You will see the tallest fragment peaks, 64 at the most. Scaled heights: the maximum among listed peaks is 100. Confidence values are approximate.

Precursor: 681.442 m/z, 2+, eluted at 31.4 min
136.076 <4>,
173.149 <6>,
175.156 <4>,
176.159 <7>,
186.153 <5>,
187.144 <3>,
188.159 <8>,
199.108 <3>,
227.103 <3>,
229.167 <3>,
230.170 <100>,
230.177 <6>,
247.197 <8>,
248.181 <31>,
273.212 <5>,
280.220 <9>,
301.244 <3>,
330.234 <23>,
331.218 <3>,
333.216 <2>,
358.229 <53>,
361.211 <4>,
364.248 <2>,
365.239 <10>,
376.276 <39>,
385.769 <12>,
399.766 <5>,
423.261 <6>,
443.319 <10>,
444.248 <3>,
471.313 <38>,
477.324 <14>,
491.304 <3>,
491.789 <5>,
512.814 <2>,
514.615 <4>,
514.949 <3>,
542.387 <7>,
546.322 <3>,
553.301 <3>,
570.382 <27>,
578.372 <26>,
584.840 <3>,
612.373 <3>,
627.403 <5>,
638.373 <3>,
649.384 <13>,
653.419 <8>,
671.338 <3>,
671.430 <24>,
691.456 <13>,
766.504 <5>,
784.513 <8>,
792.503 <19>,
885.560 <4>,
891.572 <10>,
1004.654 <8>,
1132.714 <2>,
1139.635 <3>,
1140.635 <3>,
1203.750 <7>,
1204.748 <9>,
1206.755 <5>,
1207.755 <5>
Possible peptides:
1. [TMT6plex]-QLVTITTK[TMT6plex] 99%
Mods: a TMT 6/10/11-plex tag on the N-terminus and a TMT 6/10/11-plex tag on K8 | Matched intensity: 65% | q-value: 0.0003 | From protein: ARF GTPase-activating protein GIT2 (Git2, Q66H91) | Residues: 748-755 | Taxon: Rattus norvegicus | Order not fixed by the main ion series: none
Peak identities: 230.170 cleaved tag; 330.234 a1; 358.229 b1; 376.276 y1; 443.319 a2; 471.313 b2; 477.324 y2; 542.387 a3; 570.382 b3; 578.372 y3; 653.419 b4-H2O; 671.430 b4; 691.456 y4; 766.504 b5-H2O; 784.513 b5; 792.503 y5; 885.560 b6; 891.572 y6; 1004.654 y7

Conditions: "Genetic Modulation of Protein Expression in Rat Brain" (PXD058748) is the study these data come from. Source species: Rattus norvegicus. The sample: material: whole brain. Cleaved with trypsin. Fragmentation was carried out by HCD, with Orbitrap Fusion as the instrument.